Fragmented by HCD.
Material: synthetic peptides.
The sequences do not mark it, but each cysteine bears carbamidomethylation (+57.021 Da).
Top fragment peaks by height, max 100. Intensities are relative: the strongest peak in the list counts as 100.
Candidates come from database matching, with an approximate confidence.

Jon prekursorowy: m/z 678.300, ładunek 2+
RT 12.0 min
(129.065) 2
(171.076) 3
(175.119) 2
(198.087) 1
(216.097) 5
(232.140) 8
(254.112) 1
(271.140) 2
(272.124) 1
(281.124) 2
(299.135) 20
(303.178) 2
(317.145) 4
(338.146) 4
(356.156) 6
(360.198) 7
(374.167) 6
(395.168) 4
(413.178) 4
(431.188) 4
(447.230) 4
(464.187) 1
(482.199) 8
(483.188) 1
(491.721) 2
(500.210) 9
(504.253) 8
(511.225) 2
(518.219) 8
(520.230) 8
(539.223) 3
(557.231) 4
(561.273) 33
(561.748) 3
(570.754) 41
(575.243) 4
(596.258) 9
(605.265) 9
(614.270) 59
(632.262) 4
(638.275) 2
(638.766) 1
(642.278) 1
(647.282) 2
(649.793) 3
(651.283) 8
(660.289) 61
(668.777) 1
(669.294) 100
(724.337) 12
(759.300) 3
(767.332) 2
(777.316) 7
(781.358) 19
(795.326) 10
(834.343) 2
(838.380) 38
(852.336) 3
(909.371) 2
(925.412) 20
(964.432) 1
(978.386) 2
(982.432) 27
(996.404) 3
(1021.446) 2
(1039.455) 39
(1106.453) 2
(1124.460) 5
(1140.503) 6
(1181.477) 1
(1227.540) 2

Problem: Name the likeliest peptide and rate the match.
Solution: GASTGGSGGYGGSGAGR
Chance of being right: 99%

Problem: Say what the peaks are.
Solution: 175.119 -> y1, 232.140 -> y2, 303.178 -> y3, 360.198 -> y4, 447.230 -> y5, 504.253 -> y6, 561.273 -> y7, 724.337 -> y8, 781.358 -> y9, 838.380 -> y10, 925.412 -> y11, 982.432 -> y12, 491.721 -> y12 2+, 1039.455 -> y13, 520.230 -> y13 2+, 1140.503 -> y14, 570.754 -> y14 2+, 1227.540 -> y15, 614.270 -> y15 2+, 649.793 -> y16 2+, 129.065 -> b2, 216.097 -> b3, 317.145 -> b4, 374.167 -> b5, 431.188 -> b6, 518.219 -> b7, 575.243 -> b8, 632.262 -> b9, 795.326 -> b10, 909.371 -> b12, 996.404 -> b13, 1124.460 -> b15, 1181.477 -> b16, 1021.446 -> y13-H2O, 511.225 -> y13-H2O 2+, 561.748 -> y14-H2O 2+, 605.265 -> y15-H2O 2+, 198.087 -> b3-H2O, 299.135 -> b4-H2O, 356.156 -> b5-H2O, 413.178 -> b6-H2O, 500.210 -> b7-H2O, 557.231 -> b8-H2O, 777.316 -> b10-H2O, 834.343 -> b11-H2O, 978.386 -> b13-H2O, 1106.453 -> b15-H2O, 767.332 -> a10, 669.294 -> prec-H2O 2+

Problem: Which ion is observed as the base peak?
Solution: The peak at m/z 669.294 is prec-H2O 2+: the whole peptide after loss of water.